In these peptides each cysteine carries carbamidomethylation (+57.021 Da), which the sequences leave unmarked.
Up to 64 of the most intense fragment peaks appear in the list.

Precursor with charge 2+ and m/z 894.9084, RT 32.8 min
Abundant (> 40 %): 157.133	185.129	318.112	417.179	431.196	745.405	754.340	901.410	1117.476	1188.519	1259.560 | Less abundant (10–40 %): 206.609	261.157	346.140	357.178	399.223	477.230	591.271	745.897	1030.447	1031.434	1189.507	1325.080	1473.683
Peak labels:
y11	1259.560
b2	185.129
AMD internal	318.112
y9	1117.476
y10	1188.519
b4	431.196
y6	754.340
AMDV internal	417.179
a2	157.133
y7	901.410
y4	477.230
y8	1030.447
y5	591.271
y2	261.157
DVAA internal	357.178
What it could be:
1) IAMDVAASEFYNSENK (very high)
Chemical formula: C77H117N19O28S
Calculated mass: 1787.8036 Da
Error: -0.8 ppm
Intensity explained: 74%
Bond coverage: 11 of 15

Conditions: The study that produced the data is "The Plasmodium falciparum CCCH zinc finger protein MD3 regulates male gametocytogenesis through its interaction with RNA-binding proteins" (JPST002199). Proteins were subjected to digestion with trypsin. How were the ions fragmented? By HCD.